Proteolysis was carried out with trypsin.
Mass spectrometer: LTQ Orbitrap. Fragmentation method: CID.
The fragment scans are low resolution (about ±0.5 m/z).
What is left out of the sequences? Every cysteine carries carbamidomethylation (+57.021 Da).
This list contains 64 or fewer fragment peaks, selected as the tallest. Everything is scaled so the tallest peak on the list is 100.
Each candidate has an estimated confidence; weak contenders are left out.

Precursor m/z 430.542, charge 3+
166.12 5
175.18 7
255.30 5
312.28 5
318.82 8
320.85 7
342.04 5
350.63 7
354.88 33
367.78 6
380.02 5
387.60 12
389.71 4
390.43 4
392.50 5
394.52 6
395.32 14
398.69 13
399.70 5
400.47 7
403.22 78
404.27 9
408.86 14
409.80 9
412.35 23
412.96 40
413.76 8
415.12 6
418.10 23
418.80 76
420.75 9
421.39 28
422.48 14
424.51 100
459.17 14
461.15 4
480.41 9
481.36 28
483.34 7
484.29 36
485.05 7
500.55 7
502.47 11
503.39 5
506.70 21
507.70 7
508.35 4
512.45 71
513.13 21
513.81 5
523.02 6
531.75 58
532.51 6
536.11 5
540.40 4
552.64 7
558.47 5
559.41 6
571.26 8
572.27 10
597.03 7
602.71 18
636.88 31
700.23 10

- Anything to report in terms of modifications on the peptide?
  Yes. To report: oxidation on M9.

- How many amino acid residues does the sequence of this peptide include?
  It has 10 residues.

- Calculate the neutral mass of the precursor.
  1288.604 Da, obtained as 3 × (m/z − 1.00728).

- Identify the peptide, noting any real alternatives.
  1. QVTTCQLHM[Oxidation]R: 98%

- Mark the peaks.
  y1 at 175.18; y8 3+ at 354.88; precursor-H2O 3+ at 424.51; y3 at 459.17; y7 2+ at 481.36; y8 2+ at 531.75; y4 at 572.27; y5 at 700.23

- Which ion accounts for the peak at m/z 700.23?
  m/z 700.23, ion y5, the last 5 residues (QLHMR), charge 1+.